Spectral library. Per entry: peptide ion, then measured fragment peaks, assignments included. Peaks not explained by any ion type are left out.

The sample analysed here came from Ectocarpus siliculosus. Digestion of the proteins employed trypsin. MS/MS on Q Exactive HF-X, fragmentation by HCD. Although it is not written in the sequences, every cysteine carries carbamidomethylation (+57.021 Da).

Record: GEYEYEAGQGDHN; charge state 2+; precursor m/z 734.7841
1282.495 : 5 [y11]
1119.432 : 13 [y10]
1101.419 : 5 [y10-18]
990.391 : 43 [y9]
973.366 : 6 [y9-17]
972.372 : 4 [y9-18]
827.327 : 29 [y8]
809.318 : 11 [y8-18]
698.285 : 44 [y7]
681.259 : 5 [y7-17]
680.272 : 4 [y7-18]
642.238 : 4 [b5]
627.248 : 39 [y6]
610.222 : 4 [y6-17]
609.239 : 4 [y6-18]
553.200 : 5 [y5-17]
479.176 : 13 [b4]
461.168 : 5 [b4-18]
456.175 : 5 [internal-YEY]
451.183 : 7 [a4]
442.168 : 19 [y4]
424.160 : 2 [y4-18]
422.155 : 4 [internal-EYE]
404.144 : 5 [internal-EYE-18]
385.147 : 4 [y3]
364.151 : 4 [internal-YEA]
350.135 : 28 [b3]
332.123 : 4 [b3-18]
310.117 : 2 [internal-GDH]
293.113 : 50 [internal-EY]
275.103 : 6 [internal-EY-18]
270.120 : 21 [y2]
265.118 : 24 [internal-EY-28]
253.095 : 3 [y2-17]
187.071 : 25 [b2]
159.077 : 13 [a2]
136.076 : 100 [imm. Y]
110.072 : 6 [imm. H]
102.055 : 4 [imm. E]
Assignment confidence: 0.99

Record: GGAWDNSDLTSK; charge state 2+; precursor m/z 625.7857
1065.485 : 11 [y9]
879.405 : 50 [y8]
862.386 : 5 [y8-17]
764.378 : 23 [y7]
650.335 : 12 [y6]
563.308 : 6 [y5]
533.248 : 5 [y9^2]
524.733 : 18 [y9-17^2]
448.277 : 9 [y4]
372.167 : 8 [b4]
344.172 : 14 [a4]
335.192 : 22 [y3]
302.113 : 8 [internal-WD]
258.123 : 10 [internal-AW]
234.145 : 18 [y2]
230.130 : 8 [internal-AW-28]
216.134 : 6 [y2-18]
215.140 : 5 [internal-LT]
186.087 : 12 [b3]
159.092 : 100 [imm. W]
147.113 : 14 [y1]
130.087 : 7 [y1-17]
129.102 : 24 [y1-18]
115.050 : 4 [b2]
Assignment confidence: 0.99